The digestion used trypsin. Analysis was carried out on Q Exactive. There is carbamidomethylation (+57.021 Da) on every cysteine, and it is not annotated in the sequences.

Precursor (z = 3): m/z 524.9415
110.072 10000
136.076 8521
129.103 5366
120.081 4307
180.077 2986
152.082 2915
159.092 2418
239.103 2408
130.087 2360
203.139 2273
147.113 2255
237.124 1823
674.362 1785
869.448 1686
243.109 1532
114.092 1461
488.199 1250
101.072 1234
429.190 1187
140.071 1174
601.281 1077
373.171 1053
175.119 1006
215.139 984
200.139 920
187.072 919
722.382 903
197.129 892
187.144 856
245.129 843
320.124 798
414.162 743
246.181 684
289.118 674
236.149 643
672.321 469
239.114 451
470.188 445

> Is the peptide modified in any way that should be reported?
None.

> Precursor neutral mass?
First m/z − 1.00728, then × 3: 1571.803 Da.

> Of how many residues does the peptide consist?
13 residues long.

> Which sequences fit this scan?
{"KEDDLANINQWVK": "99%"}

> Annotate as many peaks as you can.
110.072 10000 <?>
136.076 8521 <?>
129.103 5366 <y(1)-18>
120.081 4307 <?>
180.077 2986 <?>
152.082 2915 <?>
159.092 2418 <imm. W>
239.103 2408 <?>
130.087 2360 <y(1)-17>
203.139 2273 <?>
147.113 2255 <y(1)>
237.124 1823 <?>
674.362 1785 <y(5)>
869.448 1686 <?>
243.109 1532 <?>
114.092 1461 <?>
488.199 1250 <b(4)>
101.072 1234 <imm. Q>
429.190 1187 <?>
140.071 1174 <?>
601.281 1077 <b(5)>
373.171 1053 <b(3)>
175.119 1006 <?>
215.139 984 <?>
200.139 920 <?>
187.072 919 <?>
722.382 903 <?>
197.129 892 <?>
187.144 856 <?>
245.129 843 <?>
320.124 798 <?>
414.162 743 <?>
246.181 684 <y(2)>
289.118 674 <?>
236.149 643 <?>
672.321 469 <b(6)>
239.114 451 <?>
470.188 445 <b(4)-18>

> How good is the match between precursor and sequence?
Taking 524.9387 as the calculated m/z, the error equals +5.3 ppm.

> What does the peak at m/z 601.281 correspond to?
The ion b(5) gives the peak at m/z 601.281; it corresponds to the first 5 residues (KEDDL), charge 1+.